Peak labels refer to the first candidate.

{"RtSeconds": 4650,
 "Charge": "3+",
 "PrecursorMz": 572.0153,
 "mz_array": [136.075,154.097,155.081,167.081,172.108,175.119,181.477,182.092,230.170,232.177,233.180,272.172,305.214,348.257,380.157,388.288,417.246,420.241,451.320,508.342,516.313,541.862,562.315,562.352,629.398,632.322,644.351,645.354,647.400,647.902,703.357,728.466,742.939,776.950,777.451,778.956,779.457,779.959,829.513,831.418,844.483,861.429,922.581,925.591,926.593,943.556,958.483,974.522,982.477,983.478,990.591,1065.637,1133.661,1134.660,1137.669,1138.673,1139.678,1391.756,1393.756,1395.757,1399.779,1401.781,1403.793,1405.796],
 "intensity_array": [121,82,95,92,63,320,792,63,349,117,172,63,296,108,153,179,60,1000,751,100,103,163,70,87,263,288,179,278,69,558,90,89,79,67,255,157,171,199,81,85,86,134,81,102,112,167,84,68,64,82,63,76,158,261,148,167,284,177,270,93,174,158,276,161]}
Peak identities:
| m/z | ion |
|---|---|
| 451.320 | y(1) +K[+304.2071] |
| 541.862 | y(4)^2 +AQK[+304.2071] |
| 647.902 | y(6)^2 +PD |
| 420.241 | b(1) +[+304.2071]-D |
| 632.322 | b(3) +PD |
| 703.357 | b(4) +A |
| 831.418 | b(5) +Q |
| 844.483 | int(PDAQK[+304.2071]) |
| 305.214 | tag ion |
Sequences that fit:
- [+304.2071]-DPDAQK[+304.2071]K[+304.2071], 0.95
Formula: C57[13C]21H131N13[15N]6O22; Monoisotopic mass: 1713.0243 Da; Cleavages seen: 5 of 6; Precursor neutral mass: 1713.024 Da

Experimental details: The study's record names Homo sapiens and Mus musculus. The sample: run type: fraction series; material: hippocampus; tmt channels: wild type and Crbn knockout mice (4 each); fraction: 4. Proteins were proteolysed with trypsin. Instrument = Orbitrap Eclipse; fragmentation = HCD.